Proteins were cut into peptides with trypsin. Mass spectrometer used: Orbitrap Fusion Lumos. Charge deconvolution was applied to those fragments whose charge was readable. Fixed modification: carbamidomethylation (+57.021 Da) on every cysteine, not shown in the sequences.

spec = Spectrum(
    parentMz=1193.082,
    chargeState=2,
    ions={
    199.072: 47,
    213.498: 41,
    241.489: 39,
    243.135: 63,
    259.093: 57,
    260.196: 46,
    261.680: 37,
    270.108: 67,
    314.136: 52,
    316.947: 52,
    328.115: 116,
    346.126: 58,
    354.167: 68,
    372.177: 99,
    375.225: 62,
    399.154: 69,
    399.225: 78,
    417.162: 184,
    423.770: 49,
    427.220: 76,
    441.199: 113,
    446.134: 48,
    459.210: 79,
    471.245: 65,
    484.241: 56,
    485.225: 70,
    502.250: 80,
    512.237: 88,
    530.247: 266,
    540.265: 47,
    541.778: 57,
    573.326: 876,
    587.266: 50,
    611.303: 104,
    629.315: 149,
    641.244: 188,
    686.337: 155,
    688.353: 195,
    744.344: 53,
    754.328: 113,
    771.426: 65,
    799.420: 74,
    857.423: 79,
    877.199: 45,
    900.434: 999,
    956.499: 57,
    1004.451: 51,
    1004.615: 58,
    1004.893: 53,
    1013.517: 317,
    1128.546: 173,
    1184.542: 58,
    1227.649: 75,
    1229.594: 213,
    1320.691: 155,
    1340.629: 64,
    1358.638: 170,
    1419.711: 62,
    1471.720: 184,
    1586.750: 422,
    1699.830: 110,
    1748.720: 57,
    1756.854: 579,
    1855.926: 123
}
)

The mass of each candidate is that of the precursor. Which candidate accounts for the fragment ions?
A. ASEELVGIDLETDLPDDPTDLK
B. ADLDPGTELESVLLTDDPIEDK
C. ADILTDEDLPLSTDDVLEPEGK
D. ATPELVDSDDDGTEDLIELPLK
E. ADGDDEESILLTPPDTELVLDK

Best fit: A

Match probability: 99%
Identified fragments: y2 260.196, y3 375.225, y5 573.326, y6 688.353, y8 900.434, y9 1013.517, y10 1128.546, y11 1229.594, y12 1358.638, y13 1471.720, y14 1586.750, y15 1699.830, y16 1756.854, y17 1855.926, b4 417.162, b5 530.247, b6 629.315, b7 686.337, b8 799.420, y12-H2O 1340.629, b3-H2O 270.108, b4-H2O 399.154, b5-H2O 512.237, b6-H2O 611.303, a5 502.250, a8 771.426, int EL 243.135, int EE 259.093, int DPT 314.136, int PDD 328.115, int SEE 346.126, int EEL-H2O 354.167, int EEL 372.177, int ELVG 399.225, int TDLP 427.220, int DLPD 441.199, int SEEL 459.210, int EELV 471.245, int PDDPTD 641.244